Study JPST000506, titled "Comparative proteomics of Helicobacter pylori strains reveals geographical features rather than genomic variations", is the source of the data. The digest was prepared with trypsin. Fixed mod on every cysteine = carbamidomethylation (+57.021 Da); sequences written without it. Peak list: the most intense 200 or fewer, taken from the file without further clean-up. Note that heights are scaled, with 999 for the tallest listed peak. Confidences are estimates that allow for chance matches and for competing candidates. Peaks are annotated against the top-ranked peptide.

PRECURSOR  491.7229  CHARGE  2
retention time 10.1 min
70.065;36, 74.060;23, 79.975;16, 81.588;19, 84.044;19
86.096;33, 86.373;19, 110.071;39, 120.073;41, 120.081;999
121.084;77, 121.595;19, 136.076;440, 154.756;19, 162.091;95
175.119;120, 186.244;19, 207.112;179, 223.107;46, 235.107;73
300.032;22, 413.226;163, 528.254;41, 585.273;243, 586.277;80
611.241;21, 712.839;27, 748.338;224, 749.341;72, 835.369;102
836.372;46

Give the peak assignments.
* 175.119 = y1+
* 413.226 = y3+
* 528.254 = y4+
* 585.273 = y5+
* 748.338 = y6+
* 835.369 = y7+
* 235.107 = b2+
* 207.112 = a2+
* 74.060 = immonium T
* 110.071 = immonium H
* 120.081 = immonium F
* 136.076 = immonium Y
* 121.084 = immonium F isotope
* 586.277 = y5+ isotope
* 749.341 = y6+ isotope
* 836.372 = y7+ isotope

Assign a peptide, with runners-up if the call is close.
FSYGDTHR - 99%

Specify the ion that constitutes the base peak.
The m/z 120.081 peak is immonium F, meaning the immonium ion of phenylalanine.

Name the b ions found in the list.
b2.

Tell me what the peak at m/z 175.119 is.
Identity of m/z 175.119: y1+ - the last residue (R), charge 1+.